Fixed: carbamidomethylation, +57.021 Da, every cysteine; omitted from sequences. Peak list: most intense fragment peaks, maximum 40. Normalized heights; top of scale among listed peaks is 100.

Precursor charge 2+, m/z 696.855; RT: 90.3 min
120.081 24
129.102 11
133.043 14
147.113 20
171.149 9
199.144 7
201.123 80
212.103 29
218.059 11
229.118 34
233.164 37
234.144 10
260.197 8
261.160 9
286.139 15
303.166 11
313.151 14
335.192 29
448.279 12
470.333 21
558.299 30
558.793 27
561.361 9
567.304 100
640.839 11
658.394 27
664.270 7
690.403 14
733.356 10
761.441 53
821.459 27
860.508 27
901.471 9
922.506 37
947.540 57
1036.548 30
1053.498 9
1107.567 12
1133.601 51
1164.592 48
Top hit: DLGCSVAELITSK
Chance of being right: 99%
Modifications: only the fixed ones | Elemental formula: C58H101N15O22S | Explained intensity: 45% | Neutral mass: 1391.695 Da
Fragment annotation: 129.102 y1-H2O, 133.043 imm(C(cam)), 147.113 y1, 201.123 a2, 218.059 internal GC, 229.118 b2, 234.144 y2, 286.139 b3, 335.192 y3, 448.279 y4, 561.361 y5, 690.403 y6, 761.441 y7, 860.508 y8, 947.540 y9, 1107.567 y10, 1164.592 y11
Likely co-fragmented peptide: LFPNTYGMPLIK (2+, m/z 697.38): 260.197 y2, 261.160 b2, 470.333 y4, 658.394 y6, 821.459 y7, 922.506 y8, 1036.548 y9, 1133.601 y10

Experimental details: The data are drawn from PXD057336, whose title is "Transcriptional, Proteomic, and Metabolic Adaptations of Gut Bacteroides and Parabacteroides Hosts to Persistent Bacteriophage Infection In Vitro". Proteins were digested with trypsin. MS instrument: Orbitrap Exploris 480 | fragmentation: HCD.